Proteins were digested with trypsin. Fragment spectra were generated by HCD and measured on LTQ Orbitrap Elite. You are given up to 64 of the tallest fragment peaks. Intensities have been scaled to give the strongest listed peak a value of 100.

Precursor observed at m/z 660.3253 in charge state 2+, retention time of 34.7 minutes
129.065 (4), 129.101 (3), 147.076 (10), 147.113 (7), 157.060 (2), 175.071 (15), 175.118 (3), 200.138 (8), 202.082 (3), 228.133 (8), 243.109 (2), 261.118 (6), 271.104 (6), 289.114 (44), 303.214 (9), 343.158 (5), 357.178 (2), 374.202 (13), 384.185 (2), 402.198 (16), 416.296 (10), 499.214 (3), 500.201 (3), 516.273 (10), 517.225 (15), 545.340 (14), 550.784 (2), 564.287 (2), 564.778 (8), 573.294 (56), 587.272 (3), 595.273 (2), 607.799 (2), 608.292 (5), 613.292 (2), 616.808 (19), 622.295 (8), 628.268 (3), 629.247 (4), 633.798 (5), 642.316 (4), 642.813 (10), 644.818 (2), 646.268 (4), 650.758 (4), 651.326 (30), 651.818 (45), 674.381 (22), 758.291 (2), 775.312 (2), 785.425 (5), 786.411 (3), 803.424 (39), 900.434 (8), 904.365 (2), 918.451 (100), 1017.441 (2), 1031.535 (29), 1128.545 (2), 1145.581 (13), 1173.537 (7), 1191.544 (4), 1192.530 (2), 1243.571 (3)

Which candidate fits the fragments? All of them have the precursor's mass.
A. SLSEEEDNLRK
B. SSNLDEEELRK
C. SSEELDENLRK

B, i.e. SSNLDEEELRK. For the b and y ions, the match counts are 8 for A, 21 for B and 11 for C.

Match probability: 99%
Annotated peaks: 129.10 is y1-H2O+; 147.08 is a2+; 147.11 is y1+; 157.06 is b2-H2O+; 175.07 is b2+; 200.14 is NL-CO internal; 202.08 is SN internal; 228.13 is NL internal; 261.12 is a3+; 271.10 is b3-H2O+; 289.11 is b3+; 303.21 is y2+; 374.20 is a4+; 384.19 is b4-H2O+; 402.20 is b4+; 416.30 is y3+; 499.21 is b5-H2O+; 500.20 is b5-NH3+; 516.27 is y8++; 517.23 is b5+; 545.34 is y4+; 564.29 is y9-H2O++; 564.78 is y9-NH3++; 573.29 is y9++; 587.27 is b10++; 607.80 is y10-H2O++; 608.29 is y10-NH3++; 616.81 is y10++; 629.25 is b6-NH3+; 646.27 is b6+; 674.38 is y5+; 775.31 is b7+; 803.42 is y6+; 900.43 is y7-H2O+; 918.45 is y7+; 1017.44 is b9+; 1031.54 is y8+; 1128.55 is y9-NH3+; 1145.58 is y9+; 1173.54 is b10+